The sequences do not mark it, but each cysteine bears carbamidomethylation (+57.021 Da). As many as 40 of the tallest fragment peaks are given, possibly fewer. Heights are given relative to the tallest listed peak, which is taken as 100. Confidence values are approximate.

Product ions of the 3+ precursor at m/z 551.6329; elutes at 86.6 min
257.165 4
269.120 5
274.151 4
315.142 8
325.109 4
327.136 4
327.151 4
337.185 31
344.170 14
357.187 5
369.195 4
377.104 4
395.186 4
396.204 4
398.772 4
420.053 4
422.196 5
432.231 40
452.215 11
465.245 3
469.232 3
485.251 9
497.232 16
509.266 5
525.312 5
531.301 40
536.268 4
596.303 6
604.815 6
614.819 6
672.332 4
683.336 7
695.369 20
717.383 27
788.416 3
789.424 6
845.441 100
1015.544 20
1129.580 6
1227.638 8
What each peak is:
| m/z | ion |
|---|---|
| 432.231 | y3 +AWR |
| 531.301 | y4 +V |
| 717.383 | y5 +W |
| 788.416 | y6 +A |
| 845.441 | y7 +G |
| 1015.544 | y9 +GI |
| 1129.580 | y10 +N |
| 695.369 | b7 |
| 344.170 | y2-NH3 |
| 315.142 | GAW internal |
Suggested sequence: VVLDPNGIGAWVAWR
Probability: 99%
Modified residues: none
Calculated mass: 1651.8835 Da
Matched intensity: 60%
Backbone bonds with an ion: 8 of 14

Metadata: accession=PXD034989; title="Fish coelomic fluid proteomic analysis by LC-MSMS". Digested with trypsin. Source instrument: timsTOF Pro.